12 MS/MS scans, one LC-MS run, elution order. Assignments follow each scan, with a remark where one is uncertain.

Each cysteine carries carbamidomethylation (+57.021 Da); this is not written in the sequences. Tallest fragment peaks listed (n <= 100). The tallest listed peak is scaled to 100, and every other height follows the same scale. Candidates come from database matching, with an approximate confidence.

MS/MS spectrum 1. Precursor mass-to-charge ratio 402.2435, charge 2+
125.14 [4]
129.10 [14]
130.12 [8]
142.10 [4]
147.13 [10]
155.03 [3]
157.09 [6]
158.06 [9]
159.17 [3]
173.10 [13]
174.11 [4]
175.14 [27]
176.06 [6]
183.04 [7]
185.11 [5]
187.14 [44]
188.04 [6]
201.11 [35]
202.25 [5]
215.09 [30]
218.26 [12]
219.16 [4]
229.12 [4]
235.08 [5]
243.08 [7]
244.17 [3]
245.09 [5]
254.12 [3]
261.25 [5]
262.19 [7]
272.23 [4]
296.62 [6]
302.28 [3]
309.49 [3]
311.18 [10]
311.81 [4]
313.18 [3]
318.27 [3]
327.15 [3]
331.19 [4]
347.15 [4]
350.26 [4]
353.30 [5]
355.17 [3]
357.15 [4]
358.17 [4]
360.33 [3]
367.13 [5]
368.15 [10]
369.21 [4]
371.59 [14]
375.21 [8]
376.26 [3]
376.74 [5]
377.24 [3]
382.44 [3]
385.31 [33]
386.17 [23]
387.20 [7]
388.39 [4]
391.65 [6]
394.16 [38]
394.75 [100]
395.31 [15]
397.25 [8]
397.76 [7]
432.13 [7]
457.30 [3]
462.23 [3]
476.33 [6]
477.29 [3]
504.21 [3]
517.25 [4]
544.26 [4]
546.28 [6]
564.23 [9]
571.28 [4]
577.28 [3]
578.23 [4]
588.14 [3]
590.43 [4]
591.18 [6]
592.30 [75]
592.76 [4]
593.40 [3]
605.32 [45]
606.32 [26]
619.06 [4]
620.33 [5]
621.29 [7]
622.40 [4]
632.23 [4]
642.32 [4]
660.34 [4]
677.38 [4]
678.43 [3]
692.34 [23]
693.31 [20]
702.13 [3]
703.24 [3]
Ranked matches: no peptide assigned

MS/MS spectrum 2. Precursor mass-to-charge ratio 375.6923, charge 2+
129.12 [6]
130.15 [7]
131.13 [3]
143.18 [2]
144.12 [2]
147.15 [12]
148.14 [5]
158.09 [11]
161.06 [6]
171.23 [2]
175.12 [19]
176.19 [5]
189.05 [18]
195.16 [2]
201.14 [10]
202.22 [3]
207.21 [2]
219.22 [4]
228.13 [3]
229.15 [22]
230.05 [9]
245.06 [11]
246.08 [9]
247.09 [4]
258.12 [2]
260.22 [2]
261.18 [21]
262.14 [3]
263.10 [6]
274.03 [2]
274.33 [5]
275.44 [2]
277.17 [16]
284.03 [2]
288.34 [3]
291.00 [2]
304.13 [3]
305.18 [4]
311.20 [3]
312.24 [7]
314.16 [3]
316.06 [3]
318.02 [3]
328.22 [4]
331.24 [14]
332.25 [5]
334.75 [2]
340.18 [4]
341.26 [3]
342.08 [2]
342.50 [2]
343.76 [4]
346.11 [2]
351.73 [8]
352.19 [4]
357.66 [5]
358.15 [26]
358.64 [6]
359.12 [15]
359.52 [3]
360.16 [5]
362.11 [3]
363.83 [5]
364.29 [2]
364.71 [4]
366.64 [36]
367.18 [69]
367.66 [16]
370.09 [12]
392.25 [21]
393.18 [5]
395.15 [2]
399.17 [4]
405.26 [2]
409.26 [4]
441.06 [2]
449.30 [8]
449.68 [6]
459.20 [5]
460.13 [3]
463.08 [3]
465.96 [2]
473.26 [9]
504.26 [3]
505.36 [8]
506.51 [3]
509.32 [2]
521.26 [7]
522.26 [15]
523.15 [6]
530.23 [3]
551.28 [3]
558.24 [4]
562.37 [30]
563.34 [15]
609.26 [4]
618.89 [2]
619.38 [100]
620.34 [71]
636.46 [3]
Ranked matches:
#1 MGGISTGK (confidence 90%)
Fragment ions: y1-NH3 130.15, y1 147.15, a2 161.06, b2 189.05, b3-H2O 228.13, b3 246.08, y3 305.18, a4 331.24, precursor-H2O(2+) 367.18, y4 392.25, y4 13C 393.18, y5 505.36, y5 13C 506.51, y6 562.37, y7 619.38

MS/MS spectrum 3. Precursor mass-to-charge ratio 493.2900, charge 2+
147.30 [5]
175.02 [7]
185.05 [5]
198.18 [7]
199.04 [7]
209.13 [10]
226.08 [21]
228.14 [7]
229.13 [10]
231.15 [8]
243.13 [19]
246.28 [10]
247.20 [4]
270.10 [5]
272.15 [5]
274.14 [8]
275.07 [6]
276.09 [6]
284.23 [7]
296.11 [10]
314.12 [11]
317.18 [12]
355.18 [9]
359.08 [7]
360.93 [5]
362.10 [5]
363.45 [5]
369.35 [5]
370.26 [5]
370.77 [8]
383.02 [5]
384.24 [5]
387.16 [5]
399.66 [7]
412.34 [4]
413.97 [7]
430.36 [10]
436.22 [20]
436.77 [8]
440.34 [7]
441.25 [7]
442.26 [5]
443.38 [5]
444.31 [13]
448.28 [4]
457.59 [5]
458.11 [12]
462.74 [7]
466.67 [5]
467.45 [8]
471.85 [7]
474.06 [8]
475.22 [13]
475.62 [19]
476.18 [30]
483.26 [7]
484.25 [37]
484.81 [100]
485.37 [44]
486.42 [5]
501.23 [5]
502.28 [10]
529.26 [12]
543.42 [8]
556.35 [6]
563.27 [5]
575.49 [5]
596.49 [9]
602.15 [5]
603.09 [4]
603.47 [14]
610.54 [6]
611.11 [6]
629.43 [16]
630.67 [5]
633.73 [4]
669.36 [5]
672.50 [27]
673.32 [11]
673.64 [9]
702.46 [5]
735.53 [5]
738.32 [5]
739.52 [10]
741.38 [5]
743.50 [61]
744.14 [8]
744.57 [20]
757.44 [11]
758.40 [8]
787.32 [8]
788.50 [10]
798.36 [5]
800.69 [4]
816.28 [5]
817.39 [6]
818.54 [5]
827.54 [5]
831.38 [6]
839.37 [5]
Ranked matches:
#1 NKAEILAAR (confidence 98%)
Fragment ions: y1 175.02, b2-NH3 226.08, y2-NH3 229.13, b2 243.13, y2 246.28, b3-H2O 296.11, b3 314.12, y3 317.18, y4 430.36, b4 443.38, precursor-H2O(2+) 484.25, y5 543.42, b5 556.35, b6 669.36, y6 672.50, y6 13C 673.32, y7 743.50

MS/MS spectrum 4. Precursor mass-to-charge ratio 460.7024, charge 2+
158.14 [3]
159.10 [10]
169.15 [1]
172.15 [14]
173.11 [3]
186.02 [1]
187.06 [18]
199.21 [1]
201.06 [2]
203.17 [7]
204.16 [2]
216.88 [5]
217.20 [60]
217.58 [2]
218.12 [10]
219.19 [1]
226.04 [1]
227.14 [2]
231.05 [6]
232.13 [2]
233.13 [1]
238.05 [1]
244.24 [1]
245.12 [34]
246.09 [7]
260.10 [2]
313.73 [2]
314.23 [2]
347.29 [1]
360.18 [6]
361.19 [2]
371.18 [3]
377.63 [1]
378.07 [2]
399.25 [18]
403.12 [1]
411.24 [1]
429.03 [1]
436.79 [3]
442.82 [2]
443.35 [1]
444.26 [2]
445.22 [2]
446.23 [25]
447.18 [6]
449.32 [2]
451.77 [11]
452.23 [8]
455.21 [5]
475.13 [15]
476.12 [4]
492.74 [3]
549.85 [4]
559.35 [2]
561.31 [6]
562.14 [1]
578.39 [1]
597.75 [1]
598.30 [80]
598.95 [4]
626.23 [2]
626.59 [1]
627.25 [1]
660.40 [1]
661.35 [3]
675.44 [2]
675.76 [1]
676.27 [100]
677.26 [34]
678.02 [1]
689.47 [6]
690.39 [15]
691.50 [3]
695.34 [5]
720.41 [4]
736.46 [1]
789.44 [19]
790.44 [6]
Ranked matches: no confident match

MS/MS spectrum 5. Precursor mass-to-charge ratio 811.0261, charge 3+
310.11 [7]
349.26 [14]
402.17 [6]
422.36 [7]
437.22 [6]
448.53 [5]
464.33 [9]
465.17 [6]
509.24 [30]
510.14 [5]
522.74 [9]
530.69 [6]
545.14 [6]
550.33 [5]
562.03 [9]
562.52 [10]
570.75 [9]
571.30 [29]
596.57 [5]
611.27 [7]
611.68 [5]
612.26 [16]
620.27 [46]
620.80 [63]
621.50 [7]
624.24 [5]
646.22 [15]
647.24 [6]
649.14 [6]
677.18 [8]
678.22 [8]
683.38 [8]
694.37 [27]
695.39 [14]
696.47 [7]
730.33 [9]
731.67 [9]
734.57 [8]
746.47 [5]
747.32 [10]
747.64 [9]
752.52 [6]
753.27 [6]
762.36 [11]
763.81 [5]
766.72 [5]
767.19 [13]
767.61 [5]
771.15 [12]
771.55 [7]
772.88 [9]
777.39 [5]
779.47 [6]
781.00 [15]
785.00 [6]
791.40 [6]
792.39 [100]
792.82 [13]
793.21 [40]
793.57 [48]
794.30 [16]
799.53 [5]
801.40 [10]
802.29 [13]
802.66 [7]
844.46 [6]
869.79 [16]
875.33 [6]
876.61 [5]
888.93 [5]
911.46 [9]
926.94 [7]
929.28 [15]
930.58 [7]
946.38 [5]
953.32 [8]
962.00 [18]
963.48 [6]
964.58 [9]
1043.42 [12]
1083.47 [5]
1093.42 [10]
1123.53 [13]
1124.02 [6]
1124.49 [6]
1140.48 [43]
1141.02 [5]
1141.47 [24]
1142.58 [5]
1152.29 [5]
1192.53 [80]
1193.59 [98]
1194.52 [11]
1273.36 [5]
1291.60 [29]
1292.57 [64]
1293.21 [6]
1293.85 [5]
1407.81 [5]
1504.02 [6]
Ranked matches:
#1 KGYCANPTAGGDVPNHPADCTTK (confidence 99%)
Fragment ions: y3 or b3 349.26, y4 or b4 509.24, y10(2+) 570.75, y11(2+) 620.27, y5 624.24, b13(2+) 646.22, y12(2+) or y6-NH3 678.22, b6 694.37, b7 791.40, y7 792.39, y17(2+) 869.79, y8-H2O 911.46, y19(2+) or b19(2+) 962.00, b9 963.48, y9 1043.42, y21(2+) or y10-NH3 1123.53, y10 1140.48, b12 1192.53, b13 1291.60

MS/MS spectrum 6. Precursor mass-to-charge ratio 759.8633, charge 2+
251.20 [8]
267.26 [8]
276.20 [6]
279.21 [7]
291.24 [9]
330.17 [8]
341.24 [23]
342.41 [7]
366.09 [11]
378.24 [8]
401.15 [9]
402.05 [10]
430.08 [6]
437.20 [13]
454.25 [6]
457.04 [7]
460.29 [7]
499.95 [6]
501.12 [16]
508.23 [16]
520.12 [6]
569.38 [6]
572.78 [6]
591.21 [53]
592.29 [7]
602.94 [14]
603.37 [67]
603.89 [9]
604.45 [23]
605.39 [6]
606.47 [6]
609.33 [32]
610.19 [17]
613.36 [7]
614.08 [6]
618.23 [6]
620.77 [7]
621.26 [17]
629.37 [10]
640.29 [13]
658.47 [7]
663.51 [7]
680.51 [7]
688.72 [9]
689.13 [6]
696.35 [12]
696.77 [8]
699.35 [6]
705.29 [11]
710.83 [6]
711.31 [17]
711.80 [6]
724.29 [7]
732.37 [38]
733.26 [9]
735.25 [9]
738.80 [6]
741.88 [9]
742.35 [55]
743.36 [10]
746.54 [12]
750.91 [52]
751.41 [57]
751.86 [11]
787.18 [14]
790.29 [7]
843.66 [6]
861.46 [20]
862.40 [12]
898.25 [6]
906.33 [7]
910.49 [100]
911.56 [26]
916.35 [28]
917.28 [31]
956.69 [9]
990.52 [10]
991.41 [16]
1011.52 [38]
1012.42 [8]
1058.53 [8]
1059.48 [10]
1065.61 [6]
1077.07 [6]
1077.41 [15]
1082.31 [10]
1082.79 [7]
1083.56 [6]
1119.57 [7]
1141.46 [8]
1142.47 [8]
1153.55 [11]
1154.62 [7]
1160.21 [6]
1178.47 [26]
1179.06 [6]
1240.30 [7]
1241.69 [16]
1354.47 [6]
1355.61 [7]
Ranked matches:
#1 YMAAATPAGADGTPPK (confidence 99%)
Fragment ions: a2 267.26, y3 341.24, b3 366.09, b4 437.20, b5 508.23, b6-H2O 591.21, b6 609.33, b6 13C 610.19, y8-H2O 724.29, y8 742.35, y8 13C 743.36, precursor-H2O(2+) 750.91, y10 910.49, y10 13C 911.56, y11 1011.52, y11 13C 1012.42, b12-H2O 1059.48, y12-NH3 1065.61, b12 1077.41, y13 1153.55, y13 13C 1154.62, b13 1178.47

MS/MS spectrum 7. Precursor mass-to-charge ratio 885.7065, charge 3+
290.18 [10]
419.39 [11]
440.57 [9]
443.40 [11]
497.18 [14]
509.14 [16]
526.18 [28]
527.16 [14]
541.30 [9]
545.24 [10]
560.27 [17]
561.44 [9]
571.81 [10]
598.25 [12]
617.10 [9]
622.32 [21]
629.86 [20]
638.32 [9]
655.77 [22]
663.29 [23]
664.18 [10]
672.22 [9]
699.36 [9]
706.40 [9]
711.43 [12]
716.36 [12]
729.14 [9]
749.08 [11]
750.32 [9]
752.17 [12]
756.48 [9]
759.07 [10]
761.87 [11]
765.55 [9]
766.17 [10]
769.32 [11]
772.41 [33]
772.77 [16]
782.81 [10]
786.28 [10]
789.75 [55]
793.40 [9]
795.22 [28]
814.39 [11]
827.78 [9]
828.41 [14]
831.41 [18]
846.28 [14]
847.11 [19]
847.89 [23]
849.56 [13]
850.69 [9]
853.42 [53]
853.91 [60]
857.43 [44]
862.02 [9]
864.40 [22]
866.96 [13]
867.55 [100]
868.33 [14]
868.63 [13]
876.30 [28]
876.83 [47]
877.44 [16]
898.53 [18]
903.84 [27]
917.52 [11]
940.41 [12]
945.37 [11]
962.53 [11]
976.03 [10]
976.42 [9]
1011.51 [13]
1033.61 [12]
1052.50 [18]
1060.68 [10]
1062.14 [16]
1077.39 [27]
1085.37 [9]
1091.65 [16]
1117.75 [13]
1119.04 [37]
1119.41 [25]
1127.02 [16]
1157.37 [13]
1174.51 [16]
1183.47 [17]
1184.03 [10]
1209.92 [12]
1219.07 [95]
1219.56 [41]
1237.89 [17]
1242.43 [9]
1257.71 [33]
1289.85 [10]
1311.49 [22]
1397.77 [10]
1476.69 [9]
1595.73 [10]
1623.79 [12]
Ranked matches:
#1 AM[Oxidation]AEDTDVIDGPNDEGEM[Oxidation]FERPGK (confidence 90%)
Fragment ions: b3 290.18, y6-NH3 716.36, y14(2+) or y21(3+) 789.75, b15(2+) 795.22, b8-H2O 831.41, y16(2+) 903.84, b10 1077.39, y20(2+) 1119.04, y21(2+) 1183.47, y22(2+) 1219.07

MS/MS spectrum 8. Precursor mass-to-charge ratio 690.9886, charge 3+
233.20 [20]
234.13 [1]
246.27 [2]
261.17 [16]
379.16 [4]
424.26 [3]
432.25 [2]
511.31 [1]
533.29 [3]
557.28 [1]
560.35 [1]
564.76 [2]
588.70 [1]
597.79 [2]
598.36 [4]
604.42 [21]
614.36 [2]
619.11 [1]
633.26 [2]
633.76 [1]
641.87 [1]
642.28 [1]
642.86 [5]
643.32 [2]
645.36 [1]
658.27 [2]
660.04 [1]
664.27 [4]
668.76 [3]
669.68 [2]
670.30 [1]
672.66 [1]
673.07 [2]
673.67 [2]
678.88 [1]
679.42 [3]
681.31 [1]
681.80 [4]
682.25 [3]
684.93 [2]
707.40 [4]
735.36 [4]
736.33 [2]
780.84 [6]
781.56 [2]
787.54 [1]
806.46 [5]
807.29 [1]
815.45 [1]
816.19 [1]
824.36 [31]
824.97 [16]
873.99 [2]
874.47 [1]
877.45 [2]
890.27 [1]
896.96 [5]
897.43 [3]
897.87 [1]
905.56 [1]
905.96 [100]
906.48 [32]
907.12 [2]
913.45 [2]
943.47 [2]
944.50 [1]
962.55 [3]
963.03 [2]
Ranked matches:
#1 FLYSM[Oxidation]EGVNHAAAMTGEVK (confidence 99%)
Fragment ions: a2 233.20, b2 261.17, b3 424.26, y5 533.29, y17(3+) 604.42, y12(2+) 614.36, b11(2+) 633.26, y13(2+) 642.86, y6 664.27, b12(2+) 668.76, y14(2+) 707.40, y7 735.36, y7 13C 736.33, y15(2+) 780.84, y8 806.46, y8 13C 807.29, y16(2+) 824.36, y9 877.45, y17-H2O(2+) 896.96, y17(2+) 905.96, b8 943.47, b8 13C 944.50, y18(2+) 962.55

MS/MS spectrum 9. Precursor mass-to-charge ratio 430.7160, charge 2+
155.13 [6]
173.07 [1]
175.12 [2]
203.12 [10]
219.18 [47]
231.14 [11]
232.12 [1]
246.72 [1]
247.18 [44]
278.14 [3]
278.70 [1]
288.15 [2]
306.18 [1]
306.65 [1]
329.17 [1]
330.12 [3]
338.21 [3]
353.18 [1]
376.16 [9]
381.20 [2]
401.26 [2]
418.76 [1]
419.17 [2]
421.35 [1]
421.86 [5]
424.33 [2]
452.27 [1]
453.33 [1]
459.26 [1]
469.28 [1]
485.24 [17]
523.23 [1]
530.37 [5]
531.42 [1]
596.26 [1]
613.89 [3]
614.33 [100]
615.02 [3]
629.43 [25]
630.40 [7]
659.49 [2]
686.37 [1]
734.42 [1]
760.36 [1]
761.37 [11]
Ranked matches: unidentified

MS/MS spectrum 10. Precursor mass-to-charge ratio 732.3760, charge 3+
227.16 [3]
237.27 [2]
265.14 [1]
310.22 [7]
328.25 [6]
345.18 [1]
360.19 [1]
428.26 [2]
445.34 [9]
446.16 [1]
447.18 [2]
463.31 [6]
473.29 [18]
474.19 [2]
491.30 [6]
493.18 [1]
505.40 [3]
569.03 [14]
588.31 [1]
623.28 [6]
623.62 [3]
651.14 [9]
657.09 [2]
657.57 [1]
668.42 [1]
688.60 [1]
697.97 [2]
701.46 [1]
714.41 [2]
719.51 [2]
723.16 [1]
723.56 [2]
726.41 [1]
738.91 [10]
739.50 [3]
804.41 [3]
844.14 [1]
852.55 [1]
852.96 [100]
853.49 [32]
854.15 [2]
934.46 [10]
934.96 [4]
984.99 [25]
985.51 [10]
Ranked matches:
#1 LLTYPMPPASDGHAQQVLTR (confidence 90%)
Fragment ions: b2 227.16, b3-H2O 310.22, b3 328.25, y12(3+) 428.26, a4 463.31, b4-H2O 473.29, b4-H2O 13C 474.19, b4 491.30, y9(2+) 505.40, y16(3+) 569.03, y17(3+) 623.62, y18-H2O(3+) 651.14, y14(2+) 738.91, y15(2+) 804.41, y16(2+) 852.96, y17(2+) 934.46, y18(2+) 984.99

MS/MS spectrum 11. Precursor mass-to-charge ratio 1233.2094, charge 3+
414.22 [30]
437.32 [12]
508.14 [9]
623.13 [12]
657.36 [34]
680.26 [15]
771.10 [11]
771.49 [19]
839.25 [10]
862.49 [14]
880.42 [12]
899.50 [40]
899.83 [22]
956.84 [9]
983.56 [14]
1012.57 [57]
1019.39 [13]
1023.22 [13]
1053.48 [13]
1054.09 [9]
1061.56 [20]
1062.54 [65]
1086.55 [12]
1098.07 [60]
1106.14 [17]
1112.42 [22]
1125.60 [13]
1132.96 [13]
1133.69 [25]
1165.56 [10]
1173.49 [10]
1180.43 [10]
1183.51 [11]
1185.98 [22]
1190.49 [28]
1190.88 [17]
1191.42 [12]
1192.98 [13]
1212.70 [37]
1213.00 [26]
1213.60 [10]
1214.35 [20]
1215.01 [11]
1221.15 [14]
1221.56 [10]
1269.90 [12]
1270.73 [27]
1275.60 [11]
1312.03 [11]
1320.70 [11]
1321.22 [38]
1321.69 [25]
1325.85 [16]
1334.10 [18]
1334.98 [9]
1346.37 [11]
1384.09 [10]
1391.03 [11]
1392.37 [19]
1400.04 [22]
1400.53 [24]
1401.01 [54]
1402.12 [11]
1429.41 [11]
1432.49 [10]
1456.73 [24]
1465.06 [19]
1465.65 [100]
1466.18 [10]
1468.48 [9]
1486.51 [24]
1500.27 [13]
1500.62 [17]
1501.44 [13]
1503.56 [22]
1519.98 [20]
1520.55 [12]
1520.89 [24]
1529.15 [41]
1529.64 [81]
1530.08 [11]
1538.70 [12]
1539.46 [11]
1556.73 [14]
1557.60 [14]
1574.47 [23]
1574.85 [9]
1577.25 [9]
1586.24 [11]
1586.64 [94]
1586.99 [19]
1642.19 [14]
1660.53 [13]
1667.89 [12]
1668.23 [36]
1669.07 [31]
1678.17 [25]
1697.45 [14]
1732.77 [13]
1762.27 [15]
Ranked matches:
#1 ASGFYNGAECTCNAAGTCQSAGHISIIQNGWAPAR (confidence 99%)
Fragment ions: y4 414.22, y6 657.36, y7 771.49, b9-NH3 880.42, y8 899.50, y18(2+) 983.56, y9 1012.57, y20(2+) 1062.54, y21(2+) 1098.07, y10 1125.60, y22(2+) 1133.69, y23(2+) 1190.88, y11 1212.70, y24(2+) 1270.73, y25(2+) 1321.22, y12 1325.85, y26(2+) 1401.01, b13 1432.49, y27(2+) 1465.65, b14 1503.56, y14 1519.98, y29(2+) 1529.64, y30(2+) 1586.64, y31(2+) 1668.23, b32(2+) 1678.17, b17 or y32-H2O(2+) 1732.77, b34(2+) 1762.27

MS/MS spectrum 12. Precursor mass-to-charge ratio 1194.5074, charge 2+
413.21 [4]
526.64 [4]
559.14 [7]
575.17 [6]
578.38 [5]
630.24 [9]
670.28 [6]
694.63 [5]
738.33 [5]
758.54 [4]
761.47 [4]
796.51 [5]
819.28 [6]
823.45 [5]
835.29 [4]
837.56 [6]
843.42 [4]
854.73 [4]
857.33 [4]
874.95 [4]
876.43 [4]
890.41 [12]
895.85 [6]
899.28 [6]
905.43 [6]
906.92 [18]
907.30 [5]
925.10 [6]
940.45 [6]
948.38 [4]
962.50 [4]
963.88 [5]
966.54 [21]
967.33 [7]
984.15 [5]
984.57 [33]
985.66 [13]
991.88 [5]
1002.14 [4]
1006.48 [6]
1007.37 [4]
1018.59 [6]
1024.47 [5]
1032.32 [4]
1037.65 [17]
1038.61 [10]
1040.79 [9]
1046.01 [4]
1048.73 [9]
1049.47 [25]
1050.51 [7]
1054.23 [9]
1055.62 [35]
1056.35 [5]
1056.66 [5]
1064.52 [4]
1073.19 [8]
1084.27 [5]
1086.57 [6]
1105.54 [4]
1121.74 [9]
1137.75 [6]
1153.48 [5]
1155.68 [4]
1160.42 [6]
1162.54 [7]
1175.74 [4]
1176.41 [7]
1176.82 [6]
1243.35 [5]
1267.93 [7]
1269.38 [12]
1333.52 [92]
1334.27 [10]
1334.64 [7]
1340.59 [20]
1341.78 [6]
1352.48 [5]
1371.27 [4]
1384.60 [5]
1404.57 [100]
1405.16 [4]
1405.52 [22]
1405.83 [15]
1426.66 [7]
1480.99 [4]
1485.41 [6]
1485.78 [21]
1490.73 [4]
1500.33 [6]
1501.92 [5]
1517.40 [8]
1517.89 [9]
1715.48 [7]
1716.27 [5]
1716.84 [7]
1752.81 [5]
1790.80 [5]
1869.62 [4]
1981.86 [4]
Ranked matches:
#1 IFEEGPPTIAPDDTFCEM[Oxidation]M[Oxidation]R (confidence 99%)
Fragment ions: a8 843.42, y6 905.43, y15(2+) 906.92, b9-H2O 966.54, b9 984.57, b9 13C 985.66, y7 1006.48, y7 13C 1007.37, b10-H2O 1037.65, b10-H2O 13C 1038.61, b10 1055.62, y18(2+) 1064.52, y10 1333.52, y11 1404.57, b16 1790.80, y17-NH3 1981.86

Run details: Source species: Prymnesium parvum. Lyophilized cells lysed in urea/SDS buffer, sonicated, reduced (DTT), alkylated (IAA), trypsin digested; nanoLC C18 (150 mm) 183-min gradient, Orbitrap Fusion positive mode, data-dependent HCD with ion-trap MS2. Experimental condition: strain: 12B1; material: lyophilized cell pellet; extract: tryptic peptides (urea/SDS lysate). The proteins underwent trypsin digestion. Mass spectrometer: Orbitrap Fusion. Fragmentation method: CID. Expect fragment mass errors of up to 0.5 m/z.